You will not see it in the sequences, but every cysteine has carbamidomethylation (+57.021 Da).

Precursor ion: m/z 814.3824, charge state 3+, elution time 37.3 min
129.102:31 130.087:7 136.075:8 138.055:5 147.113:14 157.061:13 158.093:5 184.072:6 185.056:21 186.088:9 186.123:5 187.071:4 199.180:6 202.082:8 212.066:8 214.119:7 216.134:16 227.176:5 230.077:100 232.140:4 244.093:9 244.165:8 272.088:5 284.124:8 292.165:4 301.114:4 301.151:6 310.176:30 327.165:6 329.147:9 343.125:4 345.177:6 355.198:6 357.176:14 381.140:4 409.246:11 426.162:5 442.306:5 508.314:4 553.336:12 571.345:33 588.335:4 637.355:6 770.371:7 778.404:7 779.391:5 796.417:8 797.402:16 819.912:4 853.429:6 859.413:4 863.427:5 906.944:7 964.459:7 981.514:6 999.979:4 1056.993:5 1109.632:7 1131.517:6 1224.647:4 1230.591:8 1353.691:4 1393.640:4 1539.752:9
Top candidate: DNVNADSSVGEEDKKTDEVVYK (prob. 99%)
Modified residues: none
Elemental formula: C101H161N27O43
Theoretical neutral mass: 2440.1242 Da
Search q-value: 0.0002
Protein match: Conserved domain protein (TDE_2369, Q73K53)
Species: Treponema denticola
Observed mass: 2440.125 Da
Order not shown by the fragments: D1-N2, G10-E11, T16-D17
Peak assignments: [(129.102, "y1-H2O"), (130.087, "y1-NH3"), (136.075, "immonium Y"), (147.113, "y1"), (158.093, "NA-CO internal"), (186.088, "NA internal"), (186.123, "NV-CO internal"), (187.071, "AD internal"), (202.082, "a2"), (212.066, "b2-H2O"), (214.119, "NV internal"), (230.077, "b2"), (292.165, "y2-H2O"), (301.114, "NAD internal"), (301.151, "a3"), (310.176, "y2"), (327.165, "KTD-H2O internal"), (329.147, "b3"), (345.177, "KTD internal"), (409.246, "y3"), (426.162, "b4-NH3"), (508.314, "y4"), (637.355, "y5"), (770.371, "y13^2+"), (819.912, "y14^2+"), (853.429, "y7"), (863.427, "y15^2+"), (906.944, "y16^2+"), (964.459, "y17^2+"), (981.514, "y8"), (999.979, "y18^2+"), (1056.993, "y19^2+"), (1109.632, "y9"), (1224.647, "y10"), (1353.691, "y11"), (1539.752, "y13")]

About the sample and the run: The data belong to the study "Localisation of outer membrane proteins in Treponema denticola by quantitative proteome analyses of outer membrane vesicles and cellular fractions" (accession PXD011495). Derived from Treponema denticola ATCC 35405. Experimental condition: strain: ATCC 35405. Proteins were digested with trypsin. Run on Q Exactive.